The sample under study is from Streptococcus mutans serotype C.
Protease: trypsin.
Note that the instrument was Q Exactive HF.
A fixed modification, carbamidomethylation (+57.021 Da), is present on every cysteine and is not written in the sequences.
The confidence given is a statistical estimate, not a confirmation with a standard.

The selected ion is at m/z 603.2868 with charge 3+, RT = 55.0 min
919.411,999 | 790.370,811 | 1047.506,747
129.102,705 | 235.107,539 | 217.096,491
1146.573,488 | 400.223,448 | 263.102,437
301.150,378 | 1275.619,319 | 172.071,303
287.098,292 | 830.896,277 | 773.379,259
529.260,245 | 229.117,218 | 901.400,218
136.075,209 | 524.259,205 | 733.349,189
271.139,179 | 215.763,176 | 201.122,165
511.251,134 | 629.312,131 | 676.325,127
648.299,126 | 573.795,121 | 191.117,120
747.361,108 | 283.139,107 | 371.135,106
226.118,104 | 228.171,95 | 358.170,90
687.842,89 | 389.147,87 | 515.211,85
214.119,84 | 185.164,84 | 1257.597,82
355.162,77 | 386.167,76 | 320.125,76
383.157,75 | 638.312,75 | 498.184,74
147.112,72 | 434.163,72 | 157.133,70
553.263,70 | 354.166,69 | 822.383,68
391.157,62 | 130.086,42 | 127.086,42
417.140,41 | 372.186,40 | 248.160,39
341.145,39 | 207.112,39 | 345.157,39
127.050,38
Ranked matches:
1. FDGNVEVKEGGFEVN(-17.03)GK | 0.75
Marked peaks: y(1)-H2O (129.102) | y(1)-NH3 (130.086) | y(1) (147.112) | internal GN (172.071) | internal VE-CO (201.122) | internal NV (214.119) | internal VK (228.171) | internal VE (229.117) | a(2) (235.107) | b(2) (263.102) | internal GNV (271.139) | y(3)-H2O (283.139) | internal DGN (287.098) | y(3) (301.150) | b(3) (320.125) | y(7)-H2O++ (358.170) | internal KEGG (372.186) | internal EVN(-17.03)G (383.157) | internal DGNV (386.167) | internal EGGF (391.157) | y(4) (400.223) | b(4)-NH3 (417.140) | b(4) (434.163) | y(5)-H2O (511.251) | y(10)++ (524.259) | y(5) (529.260) | y(11)++ (573.795) | y(12)-H2O++ (629.312) | y(12)++ (638.312) | y(6) (676.325) | y(13)++ (687.842) | y(7) (733.349) | y(15)++ (773.379) | y(8) (790.370) | y(16)++ (830.896) | y(9)-H2O (901.400) | y(9) (919.411) | y(10) (1047.506) | y(11) (1146.573) | y(12)-H2O (1257.597) | y(12) (1275.619)